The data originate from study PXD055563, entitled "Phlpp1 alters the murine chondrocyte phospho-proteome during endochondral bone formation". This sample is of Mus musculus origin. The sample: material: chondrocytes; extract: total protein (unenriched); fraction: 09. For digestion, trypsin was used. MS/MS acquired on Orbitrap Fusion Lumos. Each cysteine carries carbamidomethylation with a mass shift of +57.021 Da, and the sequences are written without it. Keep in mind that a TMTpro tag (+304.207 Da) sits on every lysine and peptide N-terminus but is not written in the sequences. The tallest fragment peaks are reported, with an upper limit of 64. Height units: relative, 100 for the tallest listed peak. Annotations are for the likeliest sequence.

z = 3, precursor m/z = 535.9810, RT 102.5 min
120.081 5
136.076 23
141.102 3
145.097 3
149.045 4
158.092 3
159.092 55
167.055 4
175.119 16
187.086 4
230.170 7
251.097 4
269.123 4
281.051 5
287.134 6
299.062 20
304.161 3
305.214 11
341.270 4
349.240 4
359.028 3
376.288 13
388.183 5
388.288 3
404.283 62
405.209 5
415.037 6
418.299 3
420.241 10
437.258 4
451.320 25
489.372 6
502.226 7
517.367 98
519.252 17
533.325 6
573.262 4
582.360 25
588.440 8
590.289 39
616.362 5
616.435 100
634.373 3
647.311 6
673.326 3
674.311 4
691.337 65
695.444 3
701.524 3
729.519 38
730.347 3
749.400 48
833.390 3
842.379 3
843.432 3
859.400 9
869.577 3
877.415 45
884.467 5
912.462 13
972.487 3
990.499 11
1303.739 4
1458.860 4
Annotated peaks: 158.092 (y1-NH3+); 159.092 (W immonium); 175.119 (y1+); 287.134 (y2-NH3+); 304.161 (y2+); 305.214 (cleaved tag); 376.288 (a1+); 388.183 (y3-NH3+); 404.283 (b1+); 405.209 (y3+); 489.372 (a2+); 502.226 (y4-NH3+); 517.367 (b2+); 519.252 (y4+); 573.262 (y5-NH3+); 588.440 (a3+); 590.289 (y5+); 616.435 (b3+); 673.326 (y6-H2O+); 674.311 (y6-NH3+); 691.337 (y6+); 701.524 (a4+); 729.519 (b4+); 859.400 (y7-H2O+); 877.415 (y7+); 972.487 (y8-H2O+); 990.499 (y8+)
Top hit: VIVLWTANTER
P(correct): 99%
Mods: only the fixed ones
Error: +0.1 ppm
Share of listed intensity explained: 69%
Cleavages seen: 10 of 10
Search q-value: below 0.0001
Source protein: Inositol-3-phosphate synthase 1 (Isyna1, Q9JHU9)
Position in protein: 223-233
Species: Mus musculus
Stretches of unproven order: none